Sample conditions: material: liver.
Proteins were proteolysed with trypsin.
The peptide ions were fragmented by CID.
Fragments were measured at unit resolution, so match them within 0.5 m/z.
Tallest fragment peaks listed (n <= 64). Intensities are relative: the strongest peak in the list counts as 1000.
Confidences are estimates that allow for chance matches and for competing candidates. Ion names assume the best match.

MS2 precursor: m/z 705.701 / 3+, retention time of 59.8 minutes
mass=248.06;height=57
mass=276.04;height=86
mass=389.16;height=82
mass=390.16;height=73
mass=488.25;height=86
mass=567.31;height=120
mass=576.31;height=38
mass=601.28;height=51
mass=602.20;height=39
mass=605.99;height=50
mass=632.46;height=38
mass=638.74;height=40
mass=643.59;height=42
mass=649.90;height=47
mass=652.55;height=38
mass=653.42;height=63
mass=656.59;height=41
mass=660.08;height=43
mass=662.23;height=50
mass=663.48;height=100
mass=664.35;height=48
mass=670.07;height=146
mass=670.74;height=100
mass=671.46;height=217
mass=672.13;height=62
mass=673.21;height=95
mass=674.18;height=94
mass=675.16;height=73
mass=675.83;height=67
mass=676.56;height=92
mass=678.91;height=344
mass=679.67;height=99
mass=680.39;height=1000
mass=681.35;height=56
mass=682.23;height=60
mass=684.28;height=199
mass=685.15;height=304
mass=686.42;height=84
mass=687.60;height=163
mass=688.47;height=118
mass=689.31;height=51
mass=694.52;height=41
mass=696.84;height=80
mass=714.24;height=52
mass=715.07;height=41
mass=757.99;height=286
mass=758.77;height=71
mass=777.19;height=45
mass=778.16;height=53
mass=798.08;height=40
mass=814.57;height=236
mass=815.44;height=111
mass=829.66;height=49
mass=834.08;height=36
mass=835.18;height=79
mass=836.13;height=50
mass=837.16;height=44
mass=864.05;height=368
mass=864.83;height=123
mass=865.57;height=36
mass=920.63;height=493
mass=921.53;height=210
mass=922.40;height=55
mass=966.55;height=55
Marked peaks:
* 686.42 = y6
* 757.99 = y14++
* 814.57 = y15++
* 488.25 = b4
* 601.28 = b5
* 248.06 = a2
* 276.04 = y2 or b2
* 389.16 = y3 or b3
* 864.05 = y16++ or b16++
* 920.63 = y17++ or b17++
Ranked matches:
#1 [Carbamidomethyl]-AFIVLSPAYASHDPEALTR | very weak
Measured neutral mass: 2114.081 Da